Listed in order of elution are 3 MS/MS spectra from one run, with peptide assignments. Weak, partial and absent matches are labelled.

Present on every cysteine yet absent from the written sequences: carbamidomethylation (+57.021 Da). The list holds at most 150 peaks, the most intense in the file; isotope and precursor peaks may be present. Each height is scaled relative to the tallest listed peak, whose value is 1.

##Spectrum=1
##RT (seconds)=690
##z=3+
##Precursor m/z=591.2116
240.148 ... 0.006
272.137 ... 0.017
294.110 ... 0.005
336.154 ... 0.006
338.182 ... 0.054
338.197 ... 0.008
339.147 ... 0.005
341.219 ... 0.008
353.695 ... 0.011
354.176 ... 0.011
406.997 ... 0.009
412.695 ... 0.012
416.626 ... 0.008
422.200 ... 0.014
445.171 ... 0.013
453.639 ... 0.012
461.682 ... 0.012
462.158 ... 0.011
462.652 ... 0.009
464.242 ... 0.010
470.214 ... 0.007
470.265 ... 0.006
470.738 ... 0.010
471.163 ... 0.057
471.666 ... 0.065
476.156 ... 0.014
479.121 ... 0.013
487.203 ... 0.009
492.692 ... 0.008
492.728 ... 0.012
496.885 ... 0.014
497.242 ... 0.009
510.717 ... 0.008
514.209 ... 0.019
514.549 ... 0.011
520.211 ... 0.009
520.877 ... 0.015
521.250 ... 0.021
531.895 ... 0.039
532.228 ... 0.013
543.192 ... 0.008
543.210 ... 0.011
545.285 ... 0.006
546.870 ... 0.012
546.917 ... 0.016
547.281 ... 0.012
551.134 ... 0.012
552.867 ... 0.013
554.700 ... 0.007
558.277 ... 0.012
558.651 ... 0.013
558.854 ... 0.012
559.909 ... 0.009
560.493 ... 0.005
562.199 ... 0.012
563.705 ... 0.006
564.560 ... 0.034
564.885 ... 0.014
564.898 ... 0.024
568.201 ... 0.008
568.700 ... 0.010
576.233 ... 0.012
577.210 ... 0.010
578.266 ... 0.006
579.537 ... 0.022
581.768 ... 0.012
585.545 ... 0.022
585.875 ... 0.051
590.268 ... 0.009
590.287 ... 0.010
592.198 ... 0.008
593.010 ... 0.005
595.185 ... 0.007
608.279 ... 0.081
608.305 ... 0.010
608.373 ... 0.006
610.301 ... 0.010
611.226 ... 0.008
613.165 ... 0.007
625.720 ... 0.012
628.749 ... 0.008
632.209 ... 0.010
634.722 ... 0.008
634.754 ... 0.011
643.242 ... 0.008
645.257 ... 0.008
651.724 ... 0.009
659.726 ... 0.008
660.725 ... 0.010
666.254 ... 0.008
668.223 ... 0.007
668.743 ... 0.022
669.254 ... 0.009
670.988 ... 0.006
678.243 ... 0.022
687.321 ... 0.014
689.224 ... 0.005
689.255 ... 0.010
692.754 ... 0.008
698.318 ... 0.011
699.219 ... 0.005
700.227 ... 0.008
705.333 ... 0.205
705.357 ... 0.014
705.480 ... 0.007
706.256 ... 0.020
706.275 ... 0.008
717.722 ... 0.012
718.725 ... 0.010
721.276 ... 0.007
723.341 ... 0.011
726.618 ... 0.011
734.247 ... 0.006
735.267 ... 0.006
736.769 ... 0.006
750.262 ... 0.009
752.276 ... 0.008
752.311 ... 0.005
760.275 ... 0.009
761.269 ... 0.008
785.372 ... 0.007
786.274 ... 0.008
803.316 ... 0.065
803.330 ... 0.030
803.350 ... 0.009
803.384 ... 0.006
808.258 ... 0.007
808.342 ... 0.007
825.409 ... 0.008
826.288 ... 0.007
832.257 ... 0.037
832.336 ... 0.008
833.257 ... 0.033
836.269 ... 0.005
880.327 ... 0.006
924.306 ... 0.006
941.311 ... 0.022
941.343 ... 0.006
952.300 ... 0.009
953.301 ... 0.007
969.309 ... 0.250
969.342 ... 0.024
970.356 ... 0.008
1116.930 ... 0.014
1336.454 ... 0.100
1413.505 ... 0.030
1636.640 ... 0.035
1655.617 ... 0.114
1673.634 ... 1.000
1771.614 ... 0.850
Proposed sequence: DRDY(ph)SDHPSGGS(ph)YR (good, 95%)
Share of listed intensity explained: 43%; Residues whose order the peaks leave open: D3-D6, G11-S12, Y13-R14
Assignments: [(338.182, "y2"), (562.199, "y4"), (706.256, "y6"), (803.316, "y7"), (552.867, "y13+++"), (272.137, "b2"), (832.257, "b6"), (416.626, "b6++"), (969.309, "b7"), (577.210, "b9++"), (717.722, "b12++"), (521.250, "y5-H3PO4"), (608.279, "y6-H3PO4"), (689.224, "y6-NH3"), (705.333, "y7-H3PO4"), (786.274, "y7-NH3"), (461.682, "y8-H2O++"), (613.165, "b4-NH3"), (699.219, "b5-H2O"), (952.300, "b7-NH3"), (476.156, "b7-H2O++"), (568.201, "b9-H2O++"), (625.720, "b11-NH3++"), (1336.454, "b12-H3PO4"), (668.743, "b12-H3PO4++"), (750.262, "b13-H3PO4++"), (941.311, "a7"), (1771.614, "precursor"), (568.700, "b9-H2O++ isotope"), (833.257, "b6 isotope"), (953.301, "b7-NH3 isotope")]

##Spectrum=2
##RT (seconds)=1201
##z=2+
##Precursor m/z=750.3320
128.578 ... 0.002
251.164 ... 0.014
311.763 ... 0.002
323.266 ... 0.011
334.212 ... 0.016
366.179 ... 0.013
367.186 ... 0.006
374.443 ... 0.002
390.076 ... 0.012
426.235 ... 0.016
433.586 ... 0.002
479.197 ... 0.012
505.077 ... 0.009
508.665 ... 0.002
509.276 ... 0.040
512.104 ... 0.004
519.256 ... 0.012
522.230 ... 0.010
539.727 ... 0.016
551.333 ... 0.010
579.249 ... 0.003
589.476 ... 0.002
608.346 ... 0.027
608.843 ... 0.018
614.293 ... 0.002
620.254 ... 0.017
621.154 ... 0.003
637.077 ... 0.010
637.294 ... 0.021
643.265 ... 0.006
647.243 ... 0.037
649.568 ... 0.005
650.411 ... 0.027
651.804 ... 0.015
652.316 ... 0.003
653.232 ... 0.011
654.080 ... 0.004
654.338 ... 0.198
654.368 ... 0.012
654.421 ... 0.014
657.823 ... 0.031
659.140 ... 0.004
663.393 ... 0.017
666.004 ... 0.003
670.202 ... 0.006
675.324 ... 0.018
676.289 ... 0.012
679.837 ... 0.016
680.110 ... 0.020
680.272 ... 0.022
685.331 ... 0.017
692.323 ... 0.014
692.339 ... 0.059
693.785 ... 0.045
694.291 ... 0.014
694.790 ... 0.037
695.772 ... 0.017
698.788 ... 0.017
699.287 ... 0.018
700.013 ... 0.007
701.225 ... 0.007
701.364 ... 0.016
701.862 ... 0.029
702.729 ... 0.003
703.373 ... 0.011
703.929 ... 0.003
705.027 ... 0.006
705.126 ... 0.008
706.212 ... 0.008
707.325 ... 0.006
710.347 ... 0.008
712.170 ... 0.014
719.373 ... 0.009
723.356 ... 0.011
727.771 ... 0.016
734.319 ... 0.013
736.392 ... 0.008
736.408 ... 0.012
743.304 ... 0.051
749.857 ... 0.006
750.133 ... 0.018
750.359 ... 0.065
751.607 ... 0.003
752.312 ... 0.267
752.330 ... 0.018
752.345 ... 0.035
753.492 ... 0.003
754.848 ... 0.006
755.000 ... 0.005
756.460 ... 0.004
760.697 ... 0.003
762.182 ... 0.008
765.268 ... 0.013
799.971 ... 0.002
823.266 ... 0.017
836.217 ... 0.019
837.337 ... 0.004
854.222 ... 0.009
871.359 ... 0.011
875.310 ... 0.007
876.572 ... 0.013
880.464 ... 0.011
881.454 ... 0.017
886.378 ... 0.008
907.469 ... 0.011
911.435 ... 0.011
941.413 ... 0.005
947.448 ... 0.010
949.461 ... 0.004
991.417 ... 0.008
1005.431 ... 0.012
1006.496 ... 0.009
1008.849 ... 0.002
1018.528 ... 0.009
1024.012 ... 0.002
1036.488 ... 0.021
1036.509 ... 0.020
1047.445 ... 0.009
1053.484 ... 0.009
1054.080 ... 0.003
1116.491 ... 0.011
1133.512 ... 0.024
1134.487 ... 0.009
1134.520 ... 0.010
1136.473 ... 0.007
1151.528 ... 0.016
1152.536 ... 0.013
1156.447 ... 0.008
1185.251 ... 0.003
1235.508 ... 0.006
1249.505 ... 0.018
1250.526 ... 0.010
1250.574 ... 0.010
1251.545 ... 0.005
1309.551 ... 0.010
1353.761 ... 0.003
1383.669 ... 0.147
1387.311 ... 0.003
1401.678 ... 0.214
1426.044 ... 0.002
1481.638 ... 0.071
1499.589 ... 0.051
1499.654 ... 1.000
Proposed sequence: LHDSS(ph)GSQVGTGFK (tentative, 55%); or LHDS(ph)SGSQVGTGFK (speculative, 30%)
Assignments for the leading candidate: [(509.276, "y5"), (608.346, "y6"), (736.408, "y7"), (880.464, "y9"), (1047.445, "y10"), (1134.487, "y11"), (1249.505, "y12"), (693.785, "y13++"), (366.179, "b3"), (719.373, "y7-NH3"), (1036.509, "y11-H3PO4"), (1116.491, "y11-H2O"), (1151.528, "y12-H3PO4"), (522.230, "b5-H3PO4"), (579.249, "b6-H3PO4"), (875.310, "b8-NH3"), (1499.654, "precursor"), (694.291, "y13++ isotope"), (1152.536, "y12-H3PO4 isotope")]

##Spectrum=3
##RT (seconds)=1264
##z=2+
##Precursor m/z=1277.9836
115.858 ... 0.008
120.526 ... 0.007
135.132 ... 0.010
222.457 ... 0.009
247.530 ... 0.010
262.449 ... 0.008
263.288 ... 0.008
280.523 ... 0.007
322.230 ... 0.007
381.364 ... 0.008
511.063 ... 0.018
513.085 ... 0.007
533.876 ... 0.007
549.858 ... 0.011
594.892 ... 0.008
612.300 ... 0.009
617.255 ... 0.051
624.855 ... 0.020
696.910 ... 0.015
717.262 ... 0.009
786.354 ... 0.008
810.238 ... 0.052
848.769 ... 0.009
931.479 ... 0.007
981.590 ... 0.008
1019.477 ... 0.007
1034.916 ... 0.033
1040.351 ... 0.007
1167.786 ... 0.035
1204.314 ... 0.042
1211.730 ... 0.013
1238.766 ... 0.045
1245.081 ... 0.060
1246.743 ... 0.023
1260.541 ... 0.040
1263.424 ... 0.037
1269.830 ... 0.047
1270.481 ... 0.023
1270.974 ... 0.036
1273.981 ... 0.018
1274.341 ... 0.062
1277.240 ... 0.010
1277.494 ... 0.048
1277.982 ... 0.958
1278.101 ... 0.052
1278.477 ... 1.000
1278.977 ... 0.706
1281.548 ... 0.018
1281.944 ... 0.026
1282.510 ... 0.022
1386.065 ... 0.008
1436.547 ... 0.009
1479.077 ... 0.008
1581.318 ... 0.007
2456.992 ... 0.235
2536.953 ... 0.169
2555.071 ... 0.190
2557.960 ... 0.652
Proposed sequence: ERDSELSDTDSGCCLGQSES(ph)DK (speculative, 20%); or ERDSELSDTDSGCCLGQS(ph)ESDK (speculative, 20%); or ERDSELSDTDS(ph)GCCLGQSESDK (speculative, 5%); or ERDSELS(ph)DTDSGCCLGQSESDK (speculative, 5%)
Assignments for the leading candidate: [(1263.424, "y10"), (617.255, "b5"), (1277.982, "precursor++"), (1278.477, "precursor++ isotope"), (1278.977, "precursor++ 2nd isotope")]

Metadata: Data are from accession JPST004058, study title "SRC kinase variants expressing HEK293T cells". The sample comes from Homo sapiens. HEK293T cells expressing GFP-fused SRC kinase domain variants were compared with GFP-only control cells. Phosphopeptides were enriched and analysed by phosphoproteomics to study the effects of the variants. Recorded for this sample: strain: HEK293T; material: cell lysate; extract: TiO2 phosphopeptide enrichment. Protease for the digest: trypsin.